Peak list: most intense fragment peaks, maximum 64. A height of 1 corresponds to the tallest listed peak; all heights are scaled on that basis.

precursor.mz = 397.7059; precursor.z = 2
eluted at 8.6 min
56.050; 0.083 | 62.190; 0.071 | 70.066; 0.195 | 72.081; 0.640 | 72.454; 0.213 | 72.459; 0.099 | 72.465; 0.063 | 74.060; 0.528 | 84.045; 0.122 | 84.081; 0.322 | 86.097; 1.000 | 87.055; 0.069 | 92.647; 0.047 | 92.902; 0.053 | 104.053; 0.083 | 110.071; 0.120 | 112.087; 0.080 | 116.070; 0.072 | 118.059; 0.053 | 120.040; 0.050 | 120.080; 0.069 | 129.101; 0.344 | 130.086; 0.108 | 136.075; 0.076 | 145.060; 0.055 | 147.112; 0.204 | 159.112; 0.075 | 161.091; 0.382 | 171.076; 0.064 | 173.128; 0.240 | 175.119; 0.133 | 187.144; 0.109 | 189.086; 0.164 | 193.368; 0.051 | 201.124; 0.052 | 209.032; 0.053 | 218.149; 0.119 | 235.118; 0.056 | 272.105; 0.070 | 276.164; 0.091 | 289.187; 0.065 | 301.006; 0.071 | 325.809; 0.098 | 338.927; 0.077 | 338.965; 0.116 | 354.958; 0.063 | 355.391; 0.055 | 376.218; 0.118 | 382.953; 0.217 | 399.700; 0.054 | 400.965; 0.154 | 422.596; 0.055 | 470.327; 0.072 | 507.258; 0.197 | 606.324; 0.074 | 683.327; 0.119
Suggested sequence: TSVMSAAK
Assignment confidence: firm
Close rivals: n/a
Mods: none
Chemical formula: C32H59N9O12S
Calculated mass: 793.4004 Da
Error: -4.0 ppm
Bonds covered: 6 of 7
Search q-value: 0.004
Protein: CBS domain-containing protein (NITMOv2_1735, A0A0K2GB32)
Protein positions: 20-27
Taxon: Nitrospira moscoviensis
Peptide ends: one end was not made by the enzyme
Fragment annotation:
72.081	V immonium
74.060	a1
84.081	K-17 immonium
104.053	M immonium
129.101	y1-18
130.086	y1-17
147.112	y1
161.091	a2
171.076	b2-18
189.086	b2
201.124	y2-17
218.149	y2
289.187	y3
376.218	y4
507.258	y5
606.324	y6

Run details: Sample: Nitrospira moscoviensis. Recorded for this sample: run type: fraction series; strain: M-1; genome: NZ_CP011801.1; material: cells; medium: NOB mineral salts medium with nitrite; setting: membrane bioreactor, steady state; extract: soluble protein fraction, high pH reversed-phase fractionated; fraction: high pH fraction 2. Proteolysis: trypsin. Note that the instrument was Q Exactive.